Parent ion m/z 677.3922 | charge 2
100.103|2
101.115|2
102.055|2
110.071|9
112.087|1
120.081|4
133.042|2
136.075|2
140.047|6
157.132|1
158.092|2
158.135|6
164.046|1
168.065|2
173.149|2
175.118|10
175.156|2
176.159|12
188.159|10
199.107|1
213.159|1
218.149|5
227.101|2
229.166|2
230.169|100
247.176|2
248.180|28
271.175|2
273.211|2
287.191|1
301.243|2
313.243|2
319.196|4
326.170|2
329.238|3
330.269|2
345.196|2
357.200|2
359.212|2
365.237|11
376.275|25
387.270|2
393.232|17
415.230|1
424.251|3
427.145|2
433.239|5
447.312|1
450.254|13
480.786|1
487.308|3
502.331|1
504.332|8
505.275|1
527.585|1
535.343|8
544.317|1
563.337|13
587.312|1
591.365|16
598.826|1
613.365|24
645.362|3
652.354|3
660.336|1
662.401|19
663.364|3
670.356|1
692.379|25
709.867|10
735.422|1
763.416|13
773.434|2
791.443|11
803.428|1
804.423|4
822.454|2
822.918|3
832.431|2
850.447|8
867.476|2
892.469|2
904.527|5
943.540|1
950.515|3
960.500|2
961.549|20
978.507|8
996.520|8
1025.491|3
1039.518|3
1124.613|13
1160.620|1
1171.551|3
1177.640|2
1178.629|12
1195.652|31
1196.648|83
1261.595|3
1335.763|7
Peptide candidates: {"(+229.16)-YGLEASQK(+229.16)": "very strong"}
Molecular formula: C55[13C]8H102N12[15N]2O18
Mass error: -0.5 ppm
Explained intensity: 47%
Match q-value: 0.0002
Protein: Nucleolar protein 9 (NEMVEDRAFT_v1g247296, A7STD3)
Position in protein: 193-200
Taxon: Nematostella vectensis
Precursor neutral mass: 1352.770 Da
Order not shown by the fragments: none
What each peak is:
376.275 → y1
504.332 → y2
591.365 → y3
662.401 → y4
791.443 → y5
904.527 → y6
961.549 → y7
393.232 → b1
450.254 → b2
563.337 → b3
692.379 → b4
763.416 → b5
850.447 → b6
978.507 → b7
487.308 → y2-NH3
773.434 → y5-H2O
943.540 → y7-H2O
832.431 → b6-H2O
960.500 → b7-H2O
365.237 → a1
535.343 → a3
735.422 → a5
822.454 → a6
950.515 → a7
102.055 → Imm-E
136.075 → Imm-Y
230.169 → cleaved tag

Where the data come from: The origin of the sample is Nematostella vectensis. Sample conditions: material: decellularized mesoglea (extracellular matrix). Digestion: trypsin. MS used: Q Exactive.